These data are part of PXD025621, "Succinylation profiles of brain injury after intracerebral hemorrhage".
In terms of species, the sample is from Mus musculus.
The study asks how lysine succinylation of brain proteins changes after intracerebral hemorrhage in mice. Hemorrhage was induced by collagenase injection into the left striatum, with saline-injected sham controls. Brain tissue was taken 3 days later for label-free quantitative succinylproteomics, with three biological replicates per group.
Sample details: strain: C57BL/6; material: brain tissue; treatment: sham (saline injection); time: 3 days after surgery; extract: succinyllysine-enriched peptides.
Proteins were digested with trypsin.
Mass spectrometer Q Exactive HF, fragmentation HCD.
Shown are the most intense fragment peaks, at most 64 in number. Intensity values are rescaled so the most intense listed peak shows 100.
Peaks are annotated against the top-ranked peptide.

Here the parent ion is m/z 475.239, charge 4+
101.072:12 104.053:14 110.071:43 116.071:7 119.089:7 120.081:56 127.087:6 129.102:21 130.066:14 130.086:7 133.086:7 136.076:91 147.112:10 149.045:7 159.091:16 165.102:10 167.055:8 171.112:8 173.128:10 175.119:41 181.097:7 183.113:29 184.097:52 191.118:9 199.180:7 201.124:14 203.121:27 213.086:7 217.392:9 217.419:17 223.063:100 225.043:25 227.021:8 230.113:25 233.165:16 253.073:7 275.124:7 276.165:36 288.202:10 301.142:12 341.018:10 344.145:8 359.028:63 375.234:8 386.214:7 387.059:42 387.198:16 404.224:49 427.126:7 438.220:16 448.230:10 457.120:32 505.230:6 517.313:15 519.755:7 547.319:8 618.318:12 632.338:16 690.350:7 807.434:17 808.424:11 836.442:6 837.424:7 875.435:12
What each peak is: y1 +R 175.12, y2 +T 276.17, y3 +Q 404.22, y4 +L 517.31, y5 +D 632.34, b4 505.23, b5 +L 618.32, b7 +WA 875.44, b7++ 438.22, b8++ +Y 519.76, y3-H2O 386.21, y3-NH3 387.20, a2 203.12, immonium Q 101.07, immonium M 104.05, immonium H 110.07, immonium Y 136.08, immonium W 159.09
First choice: MVHHLWAYK(+100.02)DLQTR (confidence 0.90)
Modifications: succinylation on K9
Calculated mass: 1896.9305 Da
Source protein: Glioblastoma amplified sequence (Nipsnap2, Q7TMG8)
Protein positions: 227-240
Protein's organism: Mus musculus
Peptide ends: one end was not made by the enzyme